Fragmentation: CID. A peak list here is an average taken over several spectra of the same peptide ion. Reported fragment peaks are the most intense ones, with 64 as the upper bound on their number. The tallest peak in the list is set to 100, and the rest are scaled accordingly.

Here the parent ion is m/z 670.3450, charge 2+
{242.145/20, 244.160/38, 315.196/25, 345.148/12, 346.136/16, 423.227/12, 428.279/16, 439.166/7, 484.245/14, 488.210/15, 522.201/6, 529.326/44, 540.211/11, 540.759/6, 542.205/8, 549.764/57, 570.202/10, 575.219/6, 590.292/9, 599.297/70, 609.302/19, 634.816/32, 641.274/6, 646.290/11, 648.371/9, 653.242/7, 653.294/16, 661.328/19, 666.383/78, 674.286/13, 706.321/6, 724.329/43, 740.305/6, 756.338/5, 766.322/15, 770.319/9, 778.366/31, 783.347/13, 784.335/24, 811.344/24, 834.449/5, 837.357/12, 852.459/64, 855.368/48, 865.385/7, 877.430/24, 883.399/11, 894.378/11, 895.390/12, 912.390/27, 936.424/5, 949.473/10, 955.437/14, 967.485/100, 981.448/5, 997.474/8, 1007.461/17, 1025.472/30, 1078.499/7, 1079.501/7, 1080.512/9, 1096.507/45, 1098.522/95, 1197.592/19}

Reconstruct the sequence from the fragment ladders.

With a charge of 2+, the precursor at m/z 670.3450 amounts to 1338.675 Da as a neutral molecule.

The y ladder begins at 19.018 (water plus a proton) and is read from the C-terminus:
y2 244.160: +225.142 = possibly K + P (order not shown)
y3 315.196: +71.036 = A
y4 428.279: +113.083 = L/I
y5 529.326: +101.047 = T
y6 666.383: +137.057 = H
y7 852.459: +186.076 = W
y8 967.485: +115.026 = D
y9 1098.522: +131.037 = M
y10 1197.592: +99.070 = V
From the final y ion to the full peptide (MH+): 142.09 = a gap consistent with A + A

b series, reading in from the N-terminus, initial value a proton (1.007):
b(n) 242.145: +241.138 = possibly L/I + Q (order not shown)
b(n) 488.210: +246.065 = possibly D + M (order not shown)
b(n) 674.286: +186.076 = W
b(n) 811.344: +137.058 = H
b(n) 912.390: +101.046 = T
b(n) 1025.472: +113.082 = L/I
b(n) 1096.507: +71.035 = A
(MH+ - H2O) less the final b ion: 225.17 = possibly K + P (order not shown)

That gives <142.09>VMDWHTLA<225.142>; these steps do not settle the rest. Read L as L or I.

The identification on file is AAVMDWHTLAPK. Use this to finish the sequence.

142.09 = AA (calculated 142.074)
225.142 = PK (calculated 225.148)
Its calculated mass is 1338.675 Da, and the precursor gives 1338.675.

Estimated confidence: 99%
Labelled peaks: 242.145 = b3, 244.160 = y2, 315.196 = y3, 346.136 = int VMD, 423.227 = int HTLA, 428.279 = y4, 439.166 = int DWH, 484.245 = y8^2+, 488.210 = b5, 529.326 = y5, 540.211 = int DWHT, 540.759 = y9-H2O^2+, 549.764 = y9^2+, 570.202 = int MDWH, 590.292 = y10-H2O^2+, 599.297 = y10^2+, 634.816 = y11^2+, 646.290 = a6, 648.371 = y6-H2O, 661.328 = precursor-H2O^2+, 666.383 = y6, 674.286 = b6, 783.347 = a7, 811.344 = b7, 834.449 = y7-H2O, 852.459 = y7, 894.378 = b8-H2O, 895.390 = b8-H2O M+1, 912.390 = b8, 949.473 = y8-H2O, 967.485 = y8, 997.474 = a9, 1007.461 = b9-H2O, 1025.472 = b9, 1078.499 = b10-H2O, 1079.501 = b10-H2O M+1, 1080.512 = y9-H2O, 1096.507 = b10, 1098.522 = y9, 1197.592 = y10